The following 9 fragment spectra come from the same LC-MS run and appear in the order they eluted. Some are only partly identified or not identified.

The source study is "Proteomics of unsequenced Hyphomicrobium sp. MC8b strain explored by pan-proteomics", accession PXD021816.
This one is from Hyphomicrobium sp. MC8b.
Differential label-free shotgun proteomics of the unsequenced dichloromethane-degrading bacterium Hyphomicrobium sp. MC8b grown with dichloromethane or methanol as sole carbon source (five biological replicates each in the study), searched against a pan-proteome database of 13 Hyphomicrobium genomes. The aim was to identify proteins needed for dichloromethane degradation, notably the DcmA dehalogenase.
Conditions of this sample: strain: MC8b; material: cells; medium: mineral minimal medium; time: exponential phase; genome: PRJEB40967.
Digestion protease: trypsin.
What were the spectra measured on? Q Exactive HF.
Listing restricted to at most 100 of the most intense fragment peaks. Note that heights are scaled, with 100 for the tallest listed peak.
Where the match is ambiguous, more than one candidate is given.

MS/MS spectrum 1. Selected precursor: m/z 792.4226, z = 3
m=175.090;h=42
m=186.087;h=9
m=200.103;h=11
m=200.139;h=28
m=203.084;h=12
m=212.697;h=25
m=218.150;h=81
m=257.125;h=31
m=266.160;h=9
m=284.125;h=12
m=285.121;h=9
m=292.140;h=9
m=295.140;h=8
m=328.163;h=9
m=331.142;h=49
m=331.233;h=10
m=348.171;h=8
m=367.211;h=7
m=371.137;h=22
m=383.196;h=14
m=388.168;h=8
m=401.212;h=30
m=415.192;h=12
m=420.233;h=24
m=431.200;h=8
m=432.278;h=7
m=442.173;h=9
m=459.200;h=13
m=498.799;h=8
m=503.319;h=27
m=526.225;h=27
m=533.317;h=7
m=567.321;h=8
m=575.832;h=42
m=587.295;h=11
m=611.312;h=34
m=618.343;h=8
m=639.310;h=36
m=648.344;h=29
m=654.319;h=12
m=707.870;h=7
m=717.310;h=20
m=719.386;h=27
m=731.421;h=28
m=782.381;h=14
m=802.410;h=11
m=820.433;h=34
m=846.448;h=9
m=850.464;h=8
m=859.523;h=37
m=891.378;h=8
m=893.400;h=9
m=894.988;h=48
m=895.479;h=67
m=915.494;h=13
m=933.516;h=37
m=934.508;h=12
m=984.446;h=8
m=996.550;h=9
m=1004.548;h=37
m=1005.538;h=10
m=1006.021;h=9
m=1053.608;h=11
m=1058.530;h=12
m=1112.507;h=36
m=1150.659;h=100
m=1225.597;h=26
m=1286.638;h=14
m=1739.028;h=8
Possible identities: unassigned
Precursor neutral mass: 2374.246 Da

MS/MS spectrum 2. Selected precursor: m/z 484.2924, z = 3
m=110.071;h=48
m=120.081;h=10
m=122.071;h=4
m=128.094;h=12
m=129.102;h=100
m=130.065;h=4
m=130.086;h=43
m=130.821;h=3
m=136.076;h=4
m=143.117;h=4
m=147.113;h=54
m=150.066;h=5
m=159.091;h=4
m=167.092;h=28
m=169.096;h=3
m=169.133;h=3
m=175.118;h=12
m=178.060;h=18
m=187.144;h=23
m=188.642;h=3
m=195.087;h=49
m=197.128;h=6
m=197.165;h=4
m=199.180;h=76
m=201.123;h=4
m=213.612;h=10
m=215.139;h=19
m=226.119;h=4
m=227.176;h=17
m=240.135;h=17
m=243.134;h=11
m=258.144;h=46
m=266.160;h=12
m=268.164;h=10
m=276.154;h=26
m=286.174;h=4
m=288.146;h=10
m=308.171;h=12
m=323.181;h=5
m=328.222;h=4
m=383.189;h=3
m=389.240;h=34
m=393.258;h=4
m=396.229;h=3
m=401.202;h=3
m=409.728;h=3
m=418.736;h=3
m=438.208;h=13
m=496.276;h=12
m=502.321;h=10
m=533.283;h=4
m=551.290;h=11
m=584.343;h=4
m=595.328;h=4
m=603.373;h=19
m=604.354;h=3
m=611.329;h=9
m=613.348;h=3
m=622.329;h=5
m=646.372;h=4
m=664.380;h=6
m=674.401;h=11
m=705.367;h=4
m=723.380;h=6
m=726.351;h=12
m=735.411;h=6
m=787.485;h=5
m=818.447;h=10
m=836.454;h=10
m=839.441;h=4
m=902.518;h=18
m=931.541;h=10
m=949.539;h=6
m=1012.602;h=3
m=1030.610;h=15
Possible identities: no peptide assigned
Precursor neutral mass: 1449.855 Da

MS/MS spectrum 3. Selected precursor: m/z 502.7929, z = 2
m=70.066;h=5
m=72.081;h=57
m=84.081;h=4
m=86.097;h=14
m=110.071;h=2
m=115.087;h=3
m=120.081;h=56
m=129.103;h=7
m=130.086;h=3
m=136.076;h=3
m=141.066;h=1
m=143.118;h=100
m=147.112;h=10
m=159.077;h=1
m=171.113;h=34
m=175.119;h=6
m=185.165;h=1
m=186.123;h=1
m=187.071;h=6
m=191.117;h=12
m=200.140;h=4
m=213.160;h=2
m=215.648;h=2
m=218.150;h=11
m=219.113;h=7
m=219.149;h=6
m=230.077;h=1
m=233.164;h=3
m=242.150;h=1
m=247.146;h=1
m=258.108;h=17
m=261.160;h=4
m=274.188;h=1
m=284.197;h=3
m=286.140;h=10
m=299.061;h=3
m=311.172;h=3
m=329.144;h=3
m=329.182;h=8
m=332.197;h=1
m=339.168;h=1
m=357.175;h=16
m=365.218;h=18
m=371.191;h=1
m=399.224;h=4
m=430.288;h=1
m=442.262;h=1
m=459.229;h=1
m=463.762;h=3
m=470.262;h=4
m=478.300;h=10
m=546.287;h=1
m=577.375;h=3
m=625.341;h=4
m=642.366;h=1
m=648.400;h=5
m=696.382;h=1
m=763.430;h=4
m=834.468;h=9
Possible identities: unidentified
Precursor neutral mass: 1003.571 Da

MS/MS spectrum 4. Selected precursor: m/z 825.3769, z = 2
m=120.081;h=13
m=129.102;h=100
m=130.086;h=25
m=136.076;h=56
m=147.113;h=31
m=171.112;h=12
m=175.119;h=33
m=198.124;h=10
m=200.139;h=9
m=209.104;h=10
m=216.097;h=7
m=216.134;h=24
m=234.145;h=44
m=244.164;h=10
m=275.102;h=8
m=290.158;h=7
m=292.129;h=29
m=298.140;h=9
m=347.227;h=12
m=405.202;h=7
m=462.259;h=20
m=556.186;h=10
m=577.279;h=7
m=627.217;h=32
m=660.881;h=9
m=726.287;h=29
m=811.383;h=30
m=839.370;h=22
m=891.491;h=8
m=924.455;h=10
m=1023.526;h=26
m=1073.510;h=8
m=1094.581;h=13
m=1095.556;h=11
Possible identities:
* DN(+0.98)GMHAVIAYDDLSK - 0.90
Precursor mass error: -0.6 ppm | Precursor neutral mass: 1648.739 Da
Assigned peaks: 147.113 [y1], 234.145 [y2], 347.227 [y3], 462.259 [y4], 577.279 [y5], 811.383 [y7], 924.455 [y8], 1023.526 [y9], 1094.581 [y10], 556.186 [b5], 627.217 [b6], 726.287 [b7], 839.370 [b8], 129.102 [y1-H2O], 130.086 [y1-NH3], 216.134 [y2-H2O], 171.112 [int. AV], 209.104 [int. HA], 136.076 [immonium Y]

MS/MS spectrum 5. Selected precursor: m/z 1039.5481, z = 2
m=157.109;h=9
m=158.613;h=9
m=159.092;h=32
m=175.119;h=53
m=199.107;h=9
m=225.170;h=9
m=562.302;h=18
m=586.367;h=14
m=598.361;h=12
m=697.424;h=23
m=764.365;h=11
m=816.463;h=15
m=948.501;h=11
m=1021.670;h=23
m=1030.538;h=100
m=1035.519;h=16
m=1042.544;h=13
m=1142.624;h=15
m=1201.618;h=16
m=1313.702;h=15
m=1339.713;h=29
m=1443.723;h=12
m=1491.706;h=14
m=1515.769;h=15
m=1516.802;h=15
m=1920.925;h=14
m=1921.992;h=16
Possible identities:
* RIYEAMLASPETEQLGLR via the M+1 peak - 0.90
Precursor neutral mass: 2077.082 Da (M+1 peak)
Assigned peaks: 175.119 [y1], 586.367 [y5], 816.463 [y7], 1042.544 [y9], 1313.702 [y12], 1515.769 [y14], 562.302 [b4], 764.365 [b6], 948.501 [b8], 1035.519 [b9], 1491.706 [b13], 157.109 [y1-H2O], 1030.538 [prec-NH3²⁺]

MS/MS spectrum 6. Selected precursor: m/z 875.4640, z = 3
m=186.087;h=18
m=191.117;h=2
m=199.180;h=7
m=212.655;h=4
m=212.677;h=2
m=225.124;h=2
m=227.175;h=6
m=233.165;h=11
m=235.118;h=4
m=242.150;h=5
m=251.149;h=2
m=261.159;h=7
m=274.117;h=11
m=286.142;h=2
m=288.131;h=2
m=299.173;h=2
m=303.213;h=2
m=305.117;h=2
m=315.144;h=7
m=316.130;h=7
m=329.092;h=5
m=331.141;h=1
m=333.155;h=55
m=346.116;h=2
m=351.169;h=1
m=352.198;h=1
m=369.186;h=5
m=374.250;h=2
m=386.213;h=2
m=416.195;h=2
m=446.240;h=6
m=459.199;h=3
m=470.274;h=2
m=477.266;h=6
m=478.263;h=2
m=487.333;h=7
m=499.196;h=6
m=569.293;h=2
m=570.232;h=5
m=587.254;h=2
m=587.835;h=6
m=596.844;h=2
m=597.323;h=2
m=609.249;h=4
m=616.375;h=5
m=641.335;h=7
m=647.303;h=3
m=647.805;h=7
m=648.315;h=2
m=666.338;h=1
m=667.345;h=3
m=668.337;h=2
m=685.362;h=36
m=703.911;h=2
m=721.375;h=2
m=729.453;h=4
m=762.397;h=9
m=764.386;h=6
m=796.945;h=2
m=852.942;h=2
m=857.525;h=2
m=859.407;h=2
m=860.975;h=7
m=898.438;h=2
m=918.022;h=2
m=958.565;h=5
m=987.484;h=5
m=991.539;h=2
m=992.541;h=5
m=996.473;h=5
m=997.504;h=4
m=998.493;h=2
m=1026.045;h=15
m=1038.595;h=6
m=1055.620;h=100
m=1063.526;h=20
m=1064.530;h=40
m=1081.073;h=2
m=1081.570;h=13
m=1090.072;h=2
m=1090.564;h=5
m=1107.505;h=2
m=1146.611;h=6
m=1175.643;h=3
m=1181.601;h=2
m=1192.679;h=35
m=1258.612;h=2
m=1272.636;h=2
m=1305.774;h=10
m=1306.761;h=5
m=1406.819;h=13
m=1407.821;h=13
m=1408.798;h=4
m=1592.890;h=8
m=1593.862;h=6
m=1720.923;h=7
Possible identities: none found
Precursor neutral mass: 2623.370 Da

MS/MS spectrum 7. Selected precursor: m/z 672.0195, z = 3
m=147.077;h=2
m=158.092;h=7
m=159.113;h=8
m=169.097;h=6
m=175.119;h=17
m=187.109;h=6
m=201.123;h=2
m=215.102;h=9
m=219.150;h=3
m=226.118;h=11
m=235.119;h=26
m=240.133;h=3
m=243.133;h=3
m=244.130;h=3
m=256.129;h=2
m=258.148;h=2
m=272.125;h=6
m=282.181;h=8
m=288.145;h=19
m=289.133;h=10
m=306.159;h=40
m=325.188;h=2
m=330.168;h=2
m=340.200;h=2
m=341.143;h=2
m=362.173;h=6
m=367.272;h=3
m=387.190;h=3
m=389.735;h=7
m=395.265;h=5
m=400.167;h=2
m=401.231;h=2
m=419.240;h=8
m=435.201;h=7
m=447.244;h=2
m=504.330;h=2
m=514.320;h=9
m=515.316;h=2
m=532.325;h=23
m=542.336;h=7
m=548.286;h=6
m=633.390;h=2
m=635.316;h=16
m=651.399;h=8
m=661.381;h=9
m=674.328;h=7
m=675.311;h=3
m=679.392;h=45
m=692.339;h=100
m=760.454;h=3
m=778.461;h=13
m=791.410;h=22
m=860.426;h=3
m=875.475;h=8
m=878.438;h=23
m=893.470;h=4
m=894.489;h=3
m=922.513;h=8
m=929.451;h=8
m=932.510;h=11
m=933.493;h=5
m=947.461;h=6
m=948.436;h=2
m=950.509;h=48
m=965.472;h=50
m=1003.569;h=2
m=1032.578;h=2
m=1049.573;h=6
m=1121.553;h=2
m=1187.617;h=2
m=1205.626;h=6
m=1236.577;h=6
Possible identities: no peptide assigned
Precursor neutral mass: 2013.037 Da

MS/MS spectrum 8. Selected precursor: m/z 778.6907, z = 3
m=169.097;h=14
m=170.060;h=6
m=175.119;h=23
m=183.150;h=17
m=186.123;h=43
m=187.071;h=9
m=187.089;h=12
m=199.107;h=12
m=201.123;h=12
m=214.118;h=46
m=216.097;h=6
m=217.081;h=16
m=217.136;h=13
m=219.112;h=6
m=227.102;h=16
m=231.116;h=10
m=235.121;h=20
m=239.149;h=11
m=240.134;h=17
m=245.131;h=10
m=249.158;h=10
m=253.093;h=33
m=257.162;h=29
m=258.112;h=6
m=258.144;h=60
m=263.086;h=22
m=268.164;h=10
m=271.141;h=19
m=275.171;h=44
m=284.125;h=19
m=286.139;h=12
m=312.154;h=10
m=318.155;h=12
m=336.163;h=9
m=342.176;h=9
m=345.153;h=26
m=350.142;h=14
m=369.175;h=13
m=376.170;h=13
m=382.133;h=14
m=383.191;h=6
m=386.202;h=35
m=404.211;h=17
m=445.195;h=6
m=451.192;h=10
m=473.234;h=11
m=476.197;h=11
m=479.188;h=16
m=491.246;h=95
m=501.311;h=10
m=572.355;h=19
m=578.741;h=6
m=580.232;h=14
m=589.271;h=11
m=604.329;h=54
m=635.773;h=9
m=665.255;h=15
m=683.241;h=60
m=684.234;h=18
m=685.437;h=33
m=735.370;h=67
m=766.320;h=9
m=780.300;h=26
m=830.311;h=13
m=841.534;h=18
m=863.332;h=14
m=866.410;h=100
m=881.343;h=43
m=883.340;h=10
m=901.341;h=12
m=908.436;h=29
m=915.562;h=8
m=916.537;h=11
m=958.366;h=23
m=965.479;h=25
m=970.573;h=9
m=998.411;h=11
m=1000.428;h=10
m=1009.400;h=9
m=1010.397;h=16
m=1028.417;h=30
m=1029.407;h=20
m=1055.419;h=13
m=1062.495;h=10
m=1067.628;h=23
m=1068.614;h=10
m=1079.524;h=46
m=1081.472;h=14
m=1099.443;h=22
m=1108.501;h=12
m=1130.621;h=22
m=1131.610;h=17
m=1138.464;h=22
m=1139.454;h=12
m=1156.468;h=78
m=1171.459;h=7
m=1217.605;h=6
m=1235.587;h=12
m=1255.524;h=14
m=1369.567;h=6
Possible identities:
* HDEWDFAGVNVIMLSEQTDK - 0.60
Precursor neutral mass: 2333.050 Da
Assigned peaks: 491.246 [y4], 253.093 [b2], 382.133 [b3], 683.241 [b5], 830.311 [b6], 901.341 [b7], 958.366 [b8], 1171.459 [b10], 635.773 [b11²⁺], 473.234 [y4-H2O], 345.153 [y6-H2O²⁺], 883.340 [b7-H2O]

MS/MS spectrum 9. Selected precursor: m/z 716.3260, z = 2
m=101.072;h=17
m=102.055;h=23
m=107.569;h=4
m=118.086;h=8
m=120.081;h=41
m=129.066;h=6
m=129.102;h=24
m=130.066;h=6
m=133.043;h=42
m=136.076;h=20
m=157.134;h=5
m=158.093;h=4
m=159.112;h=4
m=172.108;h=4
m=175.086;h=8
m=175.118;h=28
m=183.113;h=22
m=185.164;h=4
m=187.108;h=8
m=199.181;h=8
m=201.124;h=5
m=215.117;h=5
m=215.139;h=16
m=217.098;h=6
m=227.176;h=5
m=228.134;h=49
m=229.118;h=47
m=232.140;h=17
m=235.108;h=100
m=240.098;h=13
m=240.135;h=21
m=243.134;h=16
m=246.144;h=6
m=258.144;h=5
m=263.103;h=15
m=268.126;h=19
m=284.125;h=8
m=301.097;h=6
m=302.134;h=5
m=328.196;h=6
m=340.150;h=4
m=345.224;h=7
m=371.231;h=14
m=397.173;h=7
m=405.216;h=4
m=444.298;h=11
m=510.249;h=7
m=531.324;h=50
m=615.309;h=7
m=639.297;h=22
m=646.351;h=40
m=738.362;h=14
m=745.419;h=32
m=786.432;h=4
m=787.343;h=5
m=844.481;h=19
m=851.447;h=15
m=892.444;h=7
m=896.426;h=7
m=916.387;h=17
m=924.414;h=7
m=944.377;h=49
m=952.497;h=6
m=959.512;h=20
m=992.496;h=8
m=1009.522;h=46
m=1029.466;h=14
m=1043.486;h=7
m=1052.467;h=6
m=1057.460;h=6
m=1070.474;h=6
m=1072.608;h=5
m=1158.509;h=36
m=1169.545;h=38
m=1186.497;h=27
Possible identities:
* DFC(+57.02)GTLVELEQV + a sodium ion in place of a proton (+21.982 Da) (site open) - 0.90
Precursor neutral mass: 1430.637 Da
Assigned peaks: 118.086 [y1], 246.144 [y2], 397.173 [y3], 510.249 [y4], 639.297 [y5], 738.362 [y6], 851.447 [y7], 952.497 [y8], 1009.522 [y9], 1169.545 [y10], 263.103 [b2], 1186.497 [b10], 228.134 [y2-H2O], 229.118 [y2-NH3], 992.496 [y9-NH3], 235.108 [a2], 1158.509 [a10], 371.231 [int. GTLV], 101.072 [immonium Q], 102.055 [immonium E], 120.081 [immonium F], 133.043 [immonium C(cam)]